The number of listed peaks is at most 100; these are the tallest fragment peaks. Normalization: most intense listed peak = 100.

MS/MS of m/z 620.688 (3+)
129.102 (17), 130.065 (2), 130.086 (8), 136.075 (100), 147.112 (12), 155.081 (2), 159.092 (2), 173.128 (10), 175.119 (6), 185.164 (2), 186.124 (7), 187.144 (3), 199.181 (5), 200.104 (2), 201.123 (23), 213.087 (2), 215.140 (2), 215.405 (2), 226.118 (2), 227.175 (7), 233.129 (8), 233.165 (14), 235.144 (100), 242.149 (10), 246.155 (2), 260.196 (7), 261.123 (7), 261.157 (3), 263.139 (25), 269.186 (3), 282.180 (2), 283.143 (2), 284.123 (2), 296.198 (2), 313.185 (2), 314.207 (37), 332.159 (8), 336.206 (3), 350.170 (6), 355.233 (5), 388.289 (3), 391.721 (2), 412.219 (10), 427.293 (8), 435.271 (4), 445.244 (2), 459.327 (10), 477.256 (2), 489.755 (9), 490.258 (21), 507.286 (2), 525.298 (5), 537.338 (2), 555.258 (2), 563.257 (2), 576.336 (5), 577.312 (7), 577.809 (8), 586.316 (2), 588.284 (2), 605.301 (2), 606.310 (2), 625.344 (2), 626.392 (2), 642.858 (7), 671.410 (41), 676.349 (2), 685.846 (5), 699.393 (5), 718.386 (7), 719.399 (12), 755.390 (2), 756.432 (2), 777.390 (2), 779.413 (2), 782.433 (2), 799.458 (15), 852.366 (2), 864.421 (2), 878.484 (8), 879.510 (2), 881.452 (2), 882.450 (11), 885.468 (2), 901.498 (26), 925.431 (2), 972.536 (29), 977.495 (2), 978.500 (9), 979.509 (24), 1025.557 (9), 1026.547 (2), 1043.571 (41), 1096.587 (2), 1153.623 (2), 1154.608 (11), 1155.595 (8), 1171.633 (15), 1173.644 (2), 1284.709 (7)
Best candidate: YVSLLLQAATEPDAKLK - 99%
Mods: none
Monoisotopic mass: 1859.0404 Da
Cleavages seen: 13 of 16
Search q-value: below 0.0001
Species: Nasonia vitripennis
Assignments: 129.102: y1-18; 130.086: y1-17; 136.075: immonium Y; 147.112: y1; 173.128: internal SL-28; 199.181: internal LL-28; 200.104: internal QA; 201.123: internal SL; 213.087: internal PD; 227.175: internal LL; 235.144: a2; 242.149: internal LQ; 260.196: y2; 263.139: b2; 284.123: internal PDA; 296.198: internal SLL-18; 313.185: internal LQA; 314.207: internal SLL; 332.159: b3-18; 336.206: y6^2; 350.170: b3; 355.233: internal LLQ; 388.289: y3; 391.721: y7-18^2; 412.219: internal PDAK; 427.293: internal SLLL; 445.244: b4-18; 459.327: y4; 525.298: internal PDAKL; 576.336: b5; 577.312: y11-18^2; 577.809: y11-17^2; 586.316: y11^2; 642.858: y12^2; 671.410: y6; 699.393: y13^2; 782.433: y7-18; 799.458: y15^2; 901.498: y8; 972.536: y9; 1025.557: y10-18; 1026.547: y10-17; 1043.571: y10; 1153.623: y11-18; 1154.608: y11-17; 1171.633: y11; 1284.709: y12
Likely interfering peptide: FLPYLQC[+57.0215]GIK (2+), giving 261.157: b2; 605.301: y5; 718.386: y6; 881.452: y7; 978.500: y8

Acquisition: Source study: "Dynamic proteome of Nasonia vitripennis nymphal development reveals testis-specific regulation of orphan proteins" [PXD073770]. Source species: Nasonia vitripennis. The digesting enzyme was trypsin. The instrument was Q Exactive HF.